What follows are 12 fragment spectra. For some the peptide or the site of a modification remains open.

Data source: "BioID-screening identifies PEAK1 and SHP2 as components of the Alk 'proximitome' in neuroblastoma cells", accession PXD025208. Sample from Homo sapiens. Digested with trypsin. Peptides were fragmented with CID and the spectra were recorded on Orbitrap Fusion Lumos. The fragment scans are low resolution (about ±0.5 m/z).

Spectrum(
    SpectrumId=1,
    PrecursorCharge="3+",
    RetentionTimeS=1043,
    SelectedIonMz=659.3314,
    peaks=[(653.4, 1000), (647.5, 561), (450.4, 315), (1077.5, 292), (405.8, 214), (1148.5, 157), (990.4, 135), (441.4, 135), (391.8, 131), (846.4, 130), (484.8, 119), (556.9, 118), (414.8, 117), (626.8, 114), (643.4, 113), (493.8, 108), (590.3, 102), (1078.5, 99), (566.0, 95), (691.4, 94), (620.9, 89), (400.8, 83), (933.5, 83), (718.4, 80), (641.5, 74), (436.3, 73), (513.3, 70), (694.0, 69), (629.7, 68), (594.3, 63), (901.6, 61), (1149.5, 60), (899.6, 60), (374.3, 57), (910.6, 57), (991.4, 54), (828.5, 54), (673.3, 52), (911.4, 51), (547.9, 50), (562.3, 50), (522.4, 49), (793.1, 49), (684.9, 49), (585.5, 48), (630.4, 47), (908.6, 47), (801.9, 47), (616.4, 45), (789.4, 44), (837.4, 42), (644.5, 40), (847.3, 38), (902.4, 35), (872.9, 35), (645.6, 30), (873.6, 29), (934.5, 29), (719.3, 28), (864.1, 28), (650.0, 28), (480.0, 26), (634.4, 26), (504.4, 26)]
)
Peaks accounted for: 653.4 [prec-H2O³⁺]; 450.4 [b5²⁺]; 1077.5 [y12]; 1148.5 [y13]; 990.4 [y11]; 846.4 [y9]; 556.9 [b8-H2O²⁺]; 414.8 [b4²⁺ or y9-H2O²⁺]; 643.4 [y14²⁺]; 493.8 [b6²⁺]; 590.3 [y6]; 1078.5 [y12+i]; 566.0 [b8²⁺ or y13-H2O²⁺]; 691.4 [b3]; 620.9 [b10-H2O²⁺]; 933.5 [y10]; 718.4 [y7]; 694.0 [b11²⁺]; 594.3 [b9²⁺]; 901.6 [b16²⁺]; 1149.5 [y13+i]; 899.6 [b5]; 374.3 [y4]; 991.4 [y11+i]; 673.3 [b3-H2O]; 562.3 [b2]; 801.9 [b13²⁺]; 789.4 [y8]; 837.4 [b14²⁺]; 847.3 [y9+i]; 872.9 [b15²⁺]; 934.5 [y10+i]; 719.3 [y7+i]
ID: EK(tmtpro)EHASGSGAQSEAAGR
Estimated confidence: fairly confident
Modifications: a TMTpro tag on K2 | Intensity explained: 61%

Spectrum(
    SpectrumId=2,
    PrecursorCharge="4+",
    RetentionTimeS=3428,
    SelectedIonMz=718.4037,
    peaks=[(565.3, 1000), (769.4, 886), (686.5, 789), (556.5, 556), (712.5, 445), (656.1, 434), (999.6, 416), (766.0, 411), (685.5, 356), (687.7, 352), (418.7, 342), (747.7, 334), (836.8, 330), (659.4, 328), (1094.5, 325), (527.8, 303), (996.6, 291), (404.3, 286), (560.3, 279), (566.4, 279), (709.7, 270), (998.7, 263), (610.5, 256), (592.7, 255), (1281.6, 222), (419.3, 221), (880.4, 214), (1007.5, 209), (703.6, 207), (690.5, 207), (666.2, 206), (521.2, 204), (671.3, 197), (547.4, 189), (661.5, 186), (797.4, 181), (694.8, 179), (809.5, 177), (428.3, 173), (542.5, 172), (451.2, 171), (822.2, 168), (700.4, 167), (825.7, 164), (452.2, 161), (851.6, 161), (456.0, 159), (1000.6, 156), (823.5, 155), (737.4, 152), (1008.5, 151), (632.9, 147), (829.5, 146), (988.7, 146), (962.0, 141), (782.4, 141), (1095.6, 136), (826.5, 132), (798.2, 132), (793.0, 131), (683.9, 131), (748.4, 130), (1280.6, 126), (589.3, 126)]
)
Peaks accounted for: 565.3 [y3]; 556.5 [y6²⁺]; 656.1 [y9²⁺]; 766.0 [y11²⁺]; 527.8 [y5²⁺]; 404.3 [b1]; 566.4 [y3+i]; 547.4 [y3-H2O]; 661.5 [b10-H2O²⁺ or y15³⁺]; 451.2 [y1]; 737.4 [y10²⁺]
ID: (tmtpro)-VPATDTYSISGYGAAGGK(tmtpro)GGK(tmtpro) at M+1
Estimated confidence: confident
Modifications: a TMTpro tag on the N-terminus, a TMTpro tag on K18 and a TMTpro tag on K21 | Intensity explained: 24%

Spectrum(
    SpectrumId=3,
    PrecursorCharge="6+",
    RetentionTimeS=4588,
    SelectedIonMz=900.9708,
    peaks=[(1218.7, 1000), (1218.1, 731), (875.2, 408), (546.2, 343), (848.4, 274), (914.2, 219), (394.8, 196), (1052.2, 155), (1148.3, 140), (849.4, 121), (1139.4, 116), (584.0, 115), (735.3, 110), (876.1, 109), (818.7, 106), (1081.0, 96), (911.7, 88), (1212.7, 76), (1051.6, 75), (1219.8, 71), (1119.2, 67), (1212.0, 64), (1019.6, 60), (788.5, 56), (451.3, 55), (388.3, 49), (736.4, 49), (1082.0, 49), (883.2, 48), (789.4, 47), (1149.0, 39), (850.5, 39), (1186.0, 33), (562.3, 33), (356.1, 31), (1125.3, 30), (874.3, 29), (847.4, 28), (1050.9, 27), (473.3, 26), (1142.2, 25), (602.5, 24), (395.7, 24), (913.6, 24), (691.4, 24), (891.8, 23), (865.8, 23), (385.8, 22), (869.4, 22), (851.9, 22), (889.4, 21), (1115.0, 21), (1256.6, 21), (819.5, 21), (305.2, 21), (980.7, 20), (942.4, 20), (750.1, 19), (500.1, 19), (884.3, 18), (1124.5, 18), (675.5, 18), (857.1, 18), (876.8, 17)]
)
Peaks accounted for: 1218.1 [y30³⁺]; 875.2 [b10²⁺]; 546.2 [y10²⁺]; 848.4 [b5]; 1148.3 [y28³⁺]; 849.4 [b5+i]; 735.3 [b4]; 818.7 [b9²⁺]; 1081.0 [b14²⁺ or y26³⁺]; 736.4 [b4+i]
ID: (tmtpro)-ESVDLPEEK(tmtpro)LPISDSPPDTQEIHVIEQEK(tmtpro)LEAQDSGEEAR at M+1
Estimated confidence: fairly confident
Modifications: a TMTpro tag on the N-terminus, a TMTpro tag on K9 and a TMTpro tag on K29 | Intensity explained: 40%

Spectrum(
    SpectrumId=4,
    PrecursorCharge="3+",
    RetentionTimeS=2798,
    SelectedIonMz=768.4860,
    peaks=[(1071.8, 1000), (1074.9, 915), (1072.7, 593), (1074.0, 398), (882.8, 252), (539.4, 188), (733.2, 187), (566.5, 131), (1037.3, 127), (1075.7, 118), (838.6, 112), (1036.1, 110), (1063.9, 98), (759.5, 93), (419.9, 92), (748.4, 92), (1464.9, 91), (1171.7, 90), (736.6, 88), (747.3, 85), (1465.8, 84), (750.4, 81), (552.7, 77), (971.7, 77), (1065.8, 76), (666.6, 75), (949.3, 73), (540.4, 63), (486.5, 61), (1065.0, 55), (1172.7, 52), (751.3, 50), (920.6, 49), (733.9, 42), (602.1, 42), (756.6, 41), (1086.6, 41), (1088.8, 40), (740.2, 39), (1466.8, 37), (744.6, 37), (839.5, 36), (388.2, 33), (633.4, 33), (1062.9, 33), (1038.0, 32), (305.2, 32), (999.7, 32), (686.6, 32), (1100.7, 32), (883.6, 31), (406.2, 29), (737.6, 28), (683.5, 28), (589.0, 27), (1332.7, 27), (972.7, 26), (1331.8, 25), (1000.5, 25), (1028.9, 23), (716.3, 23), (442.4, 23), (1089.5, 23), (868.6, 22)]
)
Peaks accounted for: 882.8 [b8²⁺]; 539.4 [y5]; 733.2 [y11²⁺]; 566.5 [b5²⁺]; 838.6 [b2]; 419.9 [b2²⁺]; 1464.9 [y11]; 1171.7 [y8]; 1465.8 [y11+i]; 971.7 [y6]; 666.6 [b7²⁺]; 949.3 [y12²⁺]; 540.4 [y5+i]; 486.5 [y6²⁺]; 1172.7 [y8+i]; 839.5 [b2+i]; 1100.7 [y7]; 406.2 [b1]; 972.7 [y6+i]; 1331.8 [b7]; 442.4 [y4]
ID: (tmtpro)-TK(tmtpro)PPVAEK(tmtpro)PPVAR at M+1
Estimated confidence: confident
Modifications: a TMTpro tag on the N-terminus, a TMTpro tag on K2 and a TMTpro tag on K8 | Intensity explained: 27%

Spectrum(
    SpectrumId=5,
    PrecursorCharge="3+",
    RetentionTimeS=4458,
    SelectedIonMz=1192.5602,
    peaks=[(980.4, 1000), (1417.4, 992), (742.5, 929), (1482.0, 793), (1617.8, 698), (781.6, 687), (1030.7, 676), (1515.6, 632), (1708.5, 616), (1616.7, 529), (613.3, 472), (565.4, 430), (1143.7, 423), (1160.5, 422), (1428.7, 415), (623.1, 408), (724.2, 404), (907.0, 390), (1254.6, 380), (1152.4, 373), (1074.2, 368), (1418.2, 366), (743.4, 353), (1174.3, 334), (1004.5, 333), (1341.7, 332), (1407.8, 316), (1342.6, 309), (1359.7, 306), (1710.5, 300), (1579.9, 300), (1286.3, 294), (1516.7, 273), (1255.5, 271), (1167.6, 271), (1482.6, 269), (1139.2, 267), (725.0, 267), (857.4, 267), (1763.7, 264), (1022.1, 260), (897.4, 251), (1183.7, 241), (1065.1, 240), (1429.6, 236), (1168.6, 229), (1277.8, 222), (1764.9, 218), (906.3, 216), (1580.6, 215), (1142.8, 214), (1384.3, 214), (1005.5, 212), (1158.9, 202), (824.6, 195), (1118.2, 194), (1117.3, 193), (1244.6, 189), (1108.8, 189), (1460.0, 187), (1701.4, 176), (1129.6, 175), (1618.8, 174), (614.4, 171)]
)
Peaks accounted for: 1417.4 [b19²⁺]; 742.5 [y6]; 1482.0 [b20²⁺]; 781.6 [b8²⁺]; 1030.7 [b12²⁺]; 1515.6 [y13]; 1616.7 [y14]; 613.3 [y5]; 565.4 [b4²⁺]; 1428.7 [y12]; 623.1 [b5²⁺]; 1254.6 [y10]; 1074.2 [b13²⁺]; 743.4 [y6+i]; 1004.5 [y8]; 1341.7 [y11]; 1342.6 [y11+i]; 1359.7 [b18²⁺]; 1579.9 [b22²⁺]; 1286.3 [b17²⁺]; 1516.7 [y13+i]; 1255.5 [y10+i]; 1167.6 [y9]; 857.4 [y7]; 1763.7 [y15]; 1065.1 [y18²⁺ or b13-H2O²⁺]; 1429.6 [y12+i]; 1168.6 [y9+i]; 906.3 [b10²⁺]; 1005.5 [y8+i]; 1117.3 [b14²⁺]; 1244.6 [b5]; 1129.6 [b4]; 614.4 [y5+i]
ID: (tmtpro)-K(tmtpro)YNDDSDDSYFTSSSSYFDEPVELR at M+1
Estimated confidence: confident
Modifications: a TMTpro tag on the N-terminus and a TMTpro tag on K1 | Intensity explained: 58%

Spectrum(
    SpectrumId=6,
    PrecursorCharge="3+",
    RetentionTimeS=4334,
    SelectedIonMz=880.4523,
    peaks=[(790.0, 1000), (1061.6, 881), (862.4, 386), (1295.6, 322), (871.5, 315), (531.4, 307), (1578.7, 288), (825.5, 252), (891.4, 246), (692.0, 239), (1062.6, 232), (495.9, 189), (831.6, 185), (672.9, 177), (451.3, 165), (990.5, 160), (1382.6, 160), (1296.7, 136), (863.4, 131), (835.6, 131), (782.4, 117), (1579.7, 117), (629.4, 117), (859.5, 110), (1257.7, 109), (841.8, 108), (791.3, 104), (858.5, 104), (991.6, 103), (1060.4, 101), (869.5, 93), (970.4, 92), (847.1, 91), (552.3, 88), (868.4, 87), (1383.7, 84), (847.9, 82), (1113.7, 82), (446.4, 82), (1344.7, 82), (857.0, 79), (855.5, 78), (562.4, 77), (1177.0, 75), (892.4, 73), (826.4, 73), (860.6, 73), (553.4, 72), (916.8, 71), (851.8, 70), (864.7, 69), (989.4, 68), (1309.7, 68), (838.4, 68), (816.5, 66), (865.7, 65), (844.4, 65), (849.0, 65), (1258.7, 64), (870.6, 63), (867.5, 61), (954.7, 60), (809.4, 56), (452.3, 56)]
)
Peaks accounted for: 790.0 [y14²⁺]; 1061.6 [b8]; 1295.6 [y11]; 531.4 [b8²⁺]; 1578.7 [y14]; 825.5 [y15²⁺]; 891.4 [b6]; 692.0 [y12²⁺]; 1062.6 [b8+i]; 495.9 [b7²⁺]; 672.9 [b11²⁺]; 990.5 [b7]; 1382.6 [y12]; 1296.7 [y11+i]; 835.6 [b14²⁺]; 1579.7 [y14+i]; 629.4 [b10²⁺]; 1257.7 [b10]; 991.6 [b7+i]; 869.5 [y7]; 970.4 [y8]; 1383.7 [y12+i]; 1113.7 [b19²⁺]; 446.4 [b6²⁺]; 1344.7 [b11]; 562.4 [b3]; 892.4 [b6+i]; 816.5 [y15-H2O²⁺]; 1258.7 [b10+i]; 870.6 [y7+i]
ID: (tmtpro)-VSAEAEVAPVSPEVTQEVVEEH
Estimated confidence: fairly confident
Modifications: a TMTpro tag on the N-terminus | Intensity explained: 63% | Termini: one end was not made by the enzyme

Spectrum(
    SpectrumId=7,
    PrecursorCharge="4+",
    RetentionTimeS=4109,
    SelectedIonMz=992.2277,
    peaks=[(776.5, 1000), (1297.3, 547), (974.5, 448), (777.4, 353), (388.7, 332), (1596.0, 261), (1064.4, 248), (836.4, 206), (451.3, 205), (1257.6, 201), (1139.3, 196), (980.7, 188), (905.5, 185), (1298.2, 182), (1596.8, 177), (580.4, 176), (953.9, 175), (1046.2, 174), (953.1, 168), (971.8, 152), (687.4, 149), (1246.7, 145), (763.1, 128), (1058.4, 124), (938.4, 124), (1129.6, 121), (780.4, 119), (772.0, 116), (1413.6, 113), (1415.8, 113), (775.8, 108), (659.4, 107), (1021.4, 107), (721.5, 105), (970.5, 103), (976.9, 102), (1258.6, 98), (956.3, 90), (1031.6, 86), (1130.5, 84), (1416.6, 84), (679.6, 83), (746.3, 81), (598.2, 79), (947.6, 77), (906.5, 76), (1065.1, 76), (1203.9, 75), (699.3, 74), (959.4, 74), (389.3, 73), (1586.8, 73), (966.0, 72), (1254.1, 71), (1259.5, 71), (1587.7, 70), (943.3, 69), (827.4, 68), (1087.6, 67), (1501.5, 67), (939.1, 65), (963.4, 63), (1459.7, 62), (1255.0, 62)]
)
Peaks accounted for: 776.5 [b5]; 777.4 [b5+i]; 388.7 [b5²⁺]; 905.5 [b6]; 580.4 [y9²⁺]; 659.4 [b4-H2O]; 906.5 [b6+i]; 827.4 [y6-NH3]
ID: (tmtpro)-MAAVVEVEVGGGAAGERELDEVDMSDLSPEEQWR at M+1
Estimated confidence: tentative

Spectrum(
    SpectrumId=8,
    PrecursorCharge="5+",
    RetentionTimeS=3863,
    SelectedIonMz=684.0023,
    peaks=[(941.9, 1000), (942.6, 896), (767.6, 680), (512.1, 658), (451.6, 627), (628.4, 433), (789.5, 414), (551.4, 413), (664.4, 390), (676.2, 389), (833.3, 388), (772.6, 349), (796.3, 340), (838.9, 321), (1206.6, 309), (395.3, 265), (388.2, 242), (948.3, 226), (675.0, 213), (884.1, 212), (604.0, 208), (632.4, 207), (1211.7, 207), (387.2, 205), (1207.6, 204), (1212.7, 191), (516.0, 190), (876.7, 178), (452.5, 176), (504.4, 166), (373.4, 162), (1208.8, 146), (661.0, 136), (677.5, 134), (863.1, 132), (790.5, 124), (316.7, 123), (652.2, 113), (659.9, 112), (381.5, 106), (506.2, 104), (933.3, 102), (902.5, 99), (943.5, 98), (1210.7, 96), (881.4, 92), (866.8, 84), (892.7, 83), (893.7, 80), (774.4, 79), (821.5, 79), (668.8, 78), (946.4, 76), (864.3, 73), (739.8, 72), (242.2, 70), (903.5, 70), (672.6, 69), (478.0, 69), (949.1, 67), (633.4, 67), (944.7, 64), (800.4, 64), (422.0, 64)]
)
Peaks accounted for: 941.9 [y12²⁺]; 767.6 [b9²⁺]; 628.4 [y12³⁺]; 789.5 [b5]; 551.4 [b8²⁺]; 664.4 [prec-H3PO4⁵⁺]; 676.2 [y3 or b4]; 772.6 [y13³⁺]; 796.3 [y14³⁺]; 838.9 [y15³⁺]; 395.3 [b5²⁺]; 387.2 [y4²⁺]; 876.7 [y16³⁺]; 863.1 [b16³⁺]; 790.5 [b5+i]; 902.5 [b6]; 866.8 [b11²⁺]; 739.8 [y13-H3PO4³⁺]; 903.5 [b6+i]
ID: (tmtpro)-SLGNILQAK(tmtpro)PTSS(ph)PAK(tmtpro)GPPQK(tmtpro)
Estimated confidence: leaning
Lower-ranked matches: (tmtpro)-SLGNILQAK(tmtpro)PTS(ph)SPAK(tmtpro)GPPQK(tmtpro), doubtful

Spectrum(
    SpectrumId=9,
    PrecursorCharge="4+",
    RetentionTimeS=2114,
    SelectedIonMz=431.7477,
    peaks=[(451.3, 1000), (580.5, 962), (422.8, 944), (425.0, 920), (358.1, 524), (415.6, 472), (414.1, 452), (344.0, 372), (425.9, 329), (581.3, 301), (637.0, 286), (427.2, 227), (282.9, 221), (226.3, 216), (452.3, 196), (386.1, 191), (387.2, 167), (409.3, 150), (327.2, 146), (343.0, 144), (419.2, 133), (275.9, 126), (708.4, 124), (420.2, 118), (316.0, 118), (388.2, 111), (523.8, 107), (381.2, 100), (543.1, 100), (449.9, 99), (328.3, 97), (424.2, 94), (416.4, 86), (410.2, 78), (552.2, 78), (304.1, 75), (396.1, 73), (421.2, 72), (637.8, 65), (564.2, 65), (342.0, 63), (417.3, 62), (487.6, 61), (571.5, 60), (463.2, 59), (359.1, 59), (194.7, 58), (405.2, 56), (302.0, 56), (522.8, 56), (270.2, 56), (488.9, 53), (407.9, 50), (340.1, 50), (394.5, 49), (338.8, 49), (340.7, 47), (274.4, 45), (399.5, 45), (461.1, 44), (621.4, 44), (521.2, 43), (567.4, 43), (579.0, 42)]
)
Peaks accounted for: 451.3 [y1]; 580.5 [b9²⁺]; 637.0 [b10²⁺]; 427.2 [prec-H2O⁴⁺]; 282.9 [y2²⁺]; 226.3 [y1²⁺]; 452.3 [y1+i]; 708.4 [b5]; 463.2 [b2]; 522.8 [b8²⁺]; 621.4 [b4]
ID: (tmtpro)-SASASHQADIK(tmtpro) at M+1
Estimated confidence: confident
Modifications: a TMTpro tag on the N-terminus and a TMTpro tag on K11 | Intensity explained: 30%

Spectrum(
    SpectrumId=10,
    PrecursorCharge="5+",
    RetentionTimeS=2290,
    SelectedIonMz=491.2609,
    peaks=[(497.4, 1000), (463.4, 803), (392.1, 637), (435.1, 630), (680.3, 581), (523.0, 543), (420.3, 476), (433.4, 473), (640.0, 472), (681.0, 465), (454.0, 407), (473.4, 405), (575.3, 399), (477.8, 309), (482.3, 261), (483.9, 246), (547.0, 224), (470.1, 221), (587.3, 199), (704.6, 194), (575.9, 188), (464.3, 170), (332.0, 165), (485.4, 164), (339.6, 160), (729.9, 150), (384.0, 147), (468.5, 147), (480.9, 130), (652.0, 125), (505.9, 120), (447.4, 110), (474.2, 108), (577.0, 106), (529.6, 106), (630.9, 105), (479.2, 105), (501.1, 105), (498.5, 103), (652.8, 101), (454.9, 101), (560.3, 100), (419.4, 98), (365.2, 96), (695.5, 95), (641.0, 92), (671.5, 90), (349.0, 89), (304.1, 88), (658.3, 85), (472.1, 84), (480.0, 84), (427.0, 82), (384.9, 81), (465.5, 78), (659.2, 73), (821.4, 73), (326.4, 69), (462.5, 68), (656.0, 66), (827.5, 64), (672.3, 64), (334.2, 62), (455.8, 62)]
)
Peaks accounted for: 392.1 [b7³⁺]; 435.1 [b8³⁺]; 680.3 [b9²⁺]; 523.0 [b6²⁺]; 433.4 [a1 or y3]; 640.0 [y8²⁺]; 454.0 [b9³⁺]; 473.4 [b5²⁺]; 575.3 [y7²⁺]; 587.3 [b7²⁺]; 704.6 [y9²⁺]; 729.9 [b10²⁺]; 652.0 [b8²⁺]; 695.5 [b3]; 304.1 [y2]; 827.5 [b4-NH3]
ID: (tmtpro)-RPHC(mmts)TVEEGVQK(tmtpro)EER at M+1
Estimated confidence: confident
Modifications: a TMTpro tag on the N-terminus, methylthio (MMTS) blocking on C4 and a TMTpro tag on K12 | Intensity explained: 40%

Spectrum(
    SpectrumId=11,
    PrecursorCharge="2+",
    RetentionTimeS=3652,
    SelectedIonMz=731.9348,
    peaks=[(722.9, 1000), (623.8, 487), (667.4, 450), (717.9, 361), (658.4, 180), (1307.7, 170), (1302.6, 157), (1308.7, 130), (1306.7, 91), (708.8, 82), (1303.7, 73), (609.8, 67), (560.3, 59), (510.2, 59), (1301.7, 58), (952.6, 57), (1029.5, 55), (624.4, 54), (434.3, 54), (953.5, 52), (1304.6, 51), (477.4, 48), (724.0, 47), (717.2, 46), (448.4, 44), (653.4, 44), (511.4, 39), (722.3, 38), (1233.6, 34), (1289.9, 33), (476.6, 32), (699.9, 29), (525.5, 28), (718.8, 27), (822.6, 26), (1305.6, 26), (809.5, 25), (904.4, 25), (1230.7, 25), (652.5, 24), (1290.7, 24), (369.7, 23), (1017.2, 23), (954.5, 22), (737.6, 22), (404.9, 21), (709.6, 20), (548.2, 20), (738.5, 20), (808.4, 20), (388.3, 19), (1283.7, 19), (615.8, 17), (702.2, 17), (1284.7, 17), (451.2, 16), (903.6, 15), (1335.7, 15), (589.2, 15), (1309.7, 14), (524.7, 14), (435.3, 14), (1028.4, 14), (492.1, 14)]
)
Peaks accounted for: 658.4 [y6]; 448.4 [a2]
ID: (tmtpro)-GNLQSVGLTLR at M+1
Estimated confidence: doubtful
Lower-ranked matches: (tmtpro)-GN(deam)LQSVGLTLR, doubtful; (tmtpro)-GNLQ(deam)SVGLTLR, doubtful

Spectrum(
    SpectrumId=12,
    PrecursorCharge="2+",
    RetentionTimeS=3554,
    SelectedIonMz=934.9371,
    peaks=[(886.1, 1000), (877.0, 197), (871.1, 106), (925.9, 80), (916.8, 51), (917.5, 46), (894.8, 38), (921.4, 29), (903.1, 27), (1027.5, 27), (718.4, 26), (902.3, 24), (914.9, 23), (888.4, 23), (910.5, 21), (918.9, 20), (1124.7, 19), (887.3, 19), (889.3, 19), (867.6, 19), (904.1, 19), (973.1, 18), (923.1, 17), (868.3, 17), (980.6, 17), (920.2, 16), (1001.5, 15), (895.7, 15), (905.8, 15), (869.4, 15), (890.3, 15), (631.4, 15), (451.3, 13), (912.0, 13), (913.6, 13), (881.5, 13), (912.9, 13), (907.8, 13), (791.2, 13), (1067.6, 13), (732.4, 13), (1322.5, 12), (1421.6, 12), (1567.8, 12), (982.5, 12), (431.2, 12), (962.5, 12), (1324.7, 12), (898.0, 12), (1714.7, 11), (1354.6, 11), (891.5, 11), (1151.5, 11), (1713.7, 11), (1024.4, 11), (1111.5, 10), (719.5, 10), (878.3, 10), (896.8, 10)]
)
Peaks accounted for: 886.1 [prec-H3PO4²⁺]; 925.9 [prec-H2O²⁺]
ID: (tmtpro)-SETGSTISMS(ph)SLER
Estimated confidence: doubtful
Lower-ranked matches: (tmtpro)-SETGSTISMSS(ph)LER, doubtful